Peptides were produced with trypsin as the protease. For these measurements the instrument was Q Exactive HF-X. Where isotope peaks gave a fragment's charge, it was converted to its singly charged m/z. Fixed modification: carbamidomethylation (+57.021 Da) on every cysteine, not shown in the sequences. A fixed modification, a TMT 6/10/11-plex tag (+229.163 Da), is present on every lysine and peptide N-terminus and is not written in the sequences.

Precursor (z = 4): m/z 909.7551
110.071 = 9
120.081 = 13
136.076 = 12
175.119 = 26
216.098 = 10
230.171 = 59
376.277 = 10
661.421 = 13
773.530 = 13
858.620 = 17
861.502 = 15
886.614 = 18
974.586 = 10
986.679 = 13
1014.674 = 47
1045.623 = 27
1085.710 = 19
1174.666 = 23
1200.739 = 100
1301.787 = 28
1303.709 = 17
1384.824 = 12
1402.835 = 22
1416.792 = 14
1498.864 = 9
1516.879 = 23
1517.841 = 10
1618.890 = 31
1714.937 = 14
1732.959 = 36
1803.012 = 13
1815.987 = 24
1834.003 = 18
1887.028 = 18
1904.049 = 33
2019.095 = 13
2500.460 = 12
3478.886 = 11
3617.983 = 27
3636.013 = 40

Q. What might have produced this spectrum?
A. VKSLQADTTNTDTALTTLEEALAEKER
Estimated probability: 99%
Competing matches: none

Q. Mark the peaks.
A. 175.12 [y1], 661.42 [y3], 861.50 [y5], 974.59 [y6], 1045.62 [y7], 1174.67 [y8], 1303.71 [y9], 1416.79 [y10], 1517.84 [y11], 1618.89 [y12], 1803.01 [y14], 1904.05 [y15], 2019.10 [y16], 773.53 [b3], 886.61 [b4], 1014.67 [b5], 1085.71 [b6], 1200.74 [b7], 1301.79 [b8], 1402.84 [b9], 1516.88 [b10], 1732.96 [b12], 1834.00 [b13], 1384.82 [b9-H2O], 1498.86 [b10-H2O], 1714.94 [b12-H2O], 1815.99 [b13-H2O], 1887.03 [b14-H2O], 858.62 [a4], 986.68 [a5], 3636.01 [p], 216.10 [int(TN)], 230.17 [cleaved tag]

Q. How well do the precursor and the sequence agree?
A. The m/z should be 909.7541 in theory, so the error is +1.1 ppm.

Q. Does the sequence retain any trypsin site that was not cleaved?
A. missed=2; after K2 and K25.

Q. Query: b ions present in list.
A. b3, b4, b5, b6, b7, b8, b9, b10, b12 and b13.